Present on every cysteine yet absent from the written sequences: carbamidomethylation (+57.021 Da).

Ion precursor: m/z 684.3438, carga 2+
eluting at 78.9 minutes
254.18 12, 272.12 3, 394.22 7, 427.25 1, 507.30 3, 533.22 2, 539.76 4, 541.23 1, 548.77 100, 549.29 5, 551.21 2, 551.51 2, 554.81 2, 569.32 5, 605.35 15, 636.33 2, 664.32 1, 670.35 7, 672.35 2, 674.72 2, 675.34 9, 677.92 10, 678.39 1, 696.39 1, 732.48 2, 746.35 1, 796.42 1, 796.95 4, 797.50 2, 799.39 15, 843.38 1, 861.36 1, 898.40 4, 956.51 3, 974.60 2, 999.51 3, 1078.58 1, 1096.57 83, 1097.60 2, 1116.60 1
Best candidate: ASIPTVEYLCSK
Est. probability: 99%
Modified residues: only the fixed ones
Formula: C60H98N14O20S
Calculated mass: 1366.6803 Da
Cleavages seen: 8 of 11
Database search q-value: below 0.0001
From protein: Phosphoglycerate kinase (AB1Y20_022475, A0AB34JJ34)
Protein's organism: Prymnesium parvum
Marked peaks: 548.77: y9²⁺, 1096.57: y9, 799.39: y6, 605.35: y10²⁺, 254.18: b3-H2O, 675.34: prec-H2O²⁺, 394.22: y3, 670.35: y5, 569.32: b6, 539.76: y9-H2O²⁺, 898.40: y7, 507.30: y4, 999.51: y8, 956.51: b9-H2O, 272.12: b3, 1097.60: y9 13C, 551.21: b6-H2O, 1078.58: y9-H2O, 1116.60: b10-H2O

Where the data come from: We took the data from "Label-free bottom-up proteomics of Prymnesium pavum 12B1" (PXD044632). The sample was taken from Prymnesium parvum. Experimental condition: strain: 12B1; material: lyophilized cell pellet; extract: tryptic peptides (urea/SDS lysate). Proteolytic enzyme: trypsin. Data were collected with CID fragmentation on Orbitrap Fusion. MS2 resolution: low (0.5 m/z tolerance).